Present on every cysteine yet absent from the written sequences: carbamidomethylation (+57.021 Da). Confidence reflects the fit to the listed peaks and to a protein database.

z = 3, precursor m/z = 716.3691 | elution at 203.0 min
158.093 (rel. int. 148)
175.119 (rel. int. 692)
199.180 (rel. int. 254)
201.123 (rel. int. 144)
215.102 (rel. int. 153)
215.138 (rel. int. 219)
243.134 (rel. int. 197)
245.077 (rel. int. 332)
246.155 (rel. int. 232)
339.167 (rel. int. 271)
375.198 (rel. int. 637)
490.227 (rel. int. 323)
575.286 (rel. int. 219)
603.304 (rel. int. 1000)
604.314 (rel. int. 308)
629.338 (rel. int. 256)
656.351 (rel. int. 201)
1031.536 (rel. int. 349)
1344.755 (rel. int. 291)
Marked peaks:
175.119,y_1 +R
246.155,y_2 +A
375.198,y_3 +E
490.227,y_4 +D
603.304,y_5 +I
1031.536,y_9
243.134,b_2 +EL
575.286,b_5 +NFA
158.093,y_1-NH3
339.167,b_3-H2O
215.138,a_2
201.123,internal-SI
215.102,internal-VD
245.077,internal-DE
Likeliest peptide: ELNFAVVDEVDSILIDEAR [0.90]
PTMs: none; Elemental formula: C94H151N23O34; Calculated monoisotopic mass: 2146.0794 Da; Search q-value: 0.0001; Neutral mass: 2146.085 Da; Residues the ladder does not order: E1-L2, N3-A5, V6-V10, D11-L14

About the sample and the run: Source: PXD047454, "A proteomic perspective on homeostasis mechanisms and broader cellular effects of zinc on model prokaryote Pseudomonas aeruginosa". The sample analysed here came from Pseudomonas aeruginosa PAO1. Sample conditions: material: cells; medium: M9 minimal medium; time: 16 h (mid-log phase). Digestion was done with trypsin. The instrument used was Q Exactive.